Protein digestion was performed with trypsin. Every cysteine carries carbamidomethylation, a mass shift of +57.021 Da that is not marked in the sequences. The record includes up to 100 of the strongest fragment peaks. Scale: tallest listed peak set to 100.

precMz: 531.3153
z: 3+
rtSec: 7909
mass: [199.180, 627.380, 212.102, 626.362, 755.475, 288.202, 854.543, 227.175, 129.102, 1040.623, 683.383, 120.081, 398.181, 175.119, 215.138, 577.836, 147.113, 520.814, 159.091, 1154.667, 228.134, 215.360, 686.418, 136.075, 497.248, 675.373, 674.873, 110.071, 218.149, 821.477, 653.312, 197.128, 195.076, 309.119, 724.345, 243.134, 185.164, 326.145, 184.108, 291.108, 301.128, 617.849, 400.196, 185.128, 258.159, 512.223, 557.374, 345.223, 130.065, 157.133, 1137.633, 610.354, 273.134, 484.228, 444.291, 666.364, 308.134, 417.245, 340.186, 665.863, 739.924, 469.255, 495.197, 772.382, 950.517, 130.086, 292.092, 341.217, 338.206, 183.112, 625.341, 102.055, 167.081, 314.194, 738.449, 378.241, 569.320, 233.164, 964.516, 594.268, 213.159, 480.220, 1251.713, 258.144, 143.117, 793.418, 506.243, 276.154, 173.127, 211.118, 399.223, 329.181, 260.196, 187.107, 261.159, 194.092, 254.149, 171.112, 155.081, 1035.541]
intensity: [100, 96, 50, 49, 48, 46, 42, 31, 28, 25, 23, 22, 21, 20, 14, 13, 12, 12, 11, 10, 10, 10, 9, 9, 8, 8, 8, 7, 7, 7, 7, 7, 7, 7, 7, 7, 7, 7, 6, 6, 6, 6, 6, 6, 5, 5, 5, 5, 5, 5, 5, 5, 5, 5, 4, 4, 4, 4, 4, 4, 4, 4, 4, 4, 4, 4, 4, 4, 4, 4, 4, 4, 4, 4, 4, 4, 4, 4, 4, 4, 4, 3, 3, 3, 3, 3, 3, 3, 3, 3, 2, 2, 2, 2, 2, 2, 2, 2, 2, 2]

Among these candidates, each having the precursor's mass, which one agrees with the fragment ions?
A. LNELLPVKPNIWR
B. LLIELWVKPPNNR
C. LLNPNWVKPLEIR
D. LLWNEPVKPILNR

The answer is LLNPNWVKPLEIR, option C.

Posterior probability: 99%
Fragment matches: {"199.18": "a2", "627.38": "y5", "212.10": "int(NP)", "626.36": "y10^2+", "755.48": "y6", "288.20": "y2", "854.54": "y7", "227.18": "b2", "1040.62": "y8", "683.38": "y11^2+", "398.18": "int(PNW)", "175.12": "y1", "215.14": "int(LE-CO)", "577.84": "y9^2+", "520.81": "y8^2+", "159.09": "Imm-W", "1154.67": "y9", "228.13": "int(LN)", "497.25": "int(PNWV)", "675.37": "y11-NH3^2+ iso1", "674.87": "y11-NH3^2+", "243.13": "int(LE)", "326.15": "int(NPN)", "184.11": "int(NP-CO)", "301.13": "int(NW)", "617.85": "y10-NH3^2+", "400.20": "int(NWV)", "512.22": "int(NPNW)", "1137.63": "y9-NH3", "610.35": "y5-NH3", "273.13": "int(NW-CO)", "417.25": "y3", "340.19": "int(PLE)", "739.92": "y12^2+", "341.22": "b3", "625.34": "int(PNWVK)", "102.06": "Imm-E", "314.19": "y5^2+", "738.45": "y6-NH3", "378.24": "y6^2+", "569.32": "y9-NH3^2+", "1251.71": "y10"}